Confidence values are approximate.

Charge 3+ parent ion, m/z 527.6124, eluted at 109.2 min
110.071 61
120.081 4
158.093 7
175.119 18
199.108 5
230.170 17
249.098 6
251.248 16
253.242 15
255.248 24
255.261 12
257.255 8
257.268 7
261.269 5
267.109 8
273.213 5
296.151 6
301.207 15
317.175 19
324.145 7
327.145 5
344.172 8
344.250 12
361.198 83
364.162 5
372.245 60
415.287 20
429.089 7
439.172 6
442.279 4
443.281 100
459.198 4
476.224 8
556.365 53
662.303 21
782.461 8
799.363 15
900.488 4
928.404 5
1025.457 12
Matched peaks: 175.119 (y1 +R), 361.198 (y2 +W), 476.224 (y3 +D), 662.303 (y4 +W), 799.363 (y5 +H), 928.404 (y6 +E), 1025.457 (y7 +P), 301.207 (b1 +[TMT6plex]-A), 372.245 (b2 +A), 443.281 (b3 +A), 556.365 (b4 +L), 782.461 (b6 +PE), 158.093 (y1-NH3), 344.172 (y2-NH3), 459.198 (y3-NH3), 273.213 (a1), 344.250 (a2), 415.287 (a3), 249.098 (EH-H2O internal), 267.109 (EH internal), 296.151 (HW-CO internal), 324.145 (HW internal), 364.162 (PEH internal), 439.172 (HWD internal), 110.071 (H immonium), 230.170 (tag ion)
Top hit: [TMT6plex]-AAALPEHWDWR
Match probability: 0.99
Modified residues: a TMT 6/10/11-plex tag on the N-terminus | Formula: C71[13C]4H106N19[15N]O18 | Precursor error: +3.5 ppm | Matched intensity: 81% | Cleavages seen: 10 of 10 | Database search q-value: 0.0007 | Organism: Cyprinodon variegatus | Specificity: one end was not made by the enzyme | Order not fixed by the main ion series: none

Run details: Sampled organism(s): Cyprinodon variegatus. Sample conditions: run type: fraction series; material: liver; sex: male; TMT mix: 5 ethinyl estradiol 100 ng/L pools and 5 solvent control (DMSO) pools; time: 7 days exposure. The peptides result from digestion with trypsin. Recorded on LTQ Orbitrap Elite.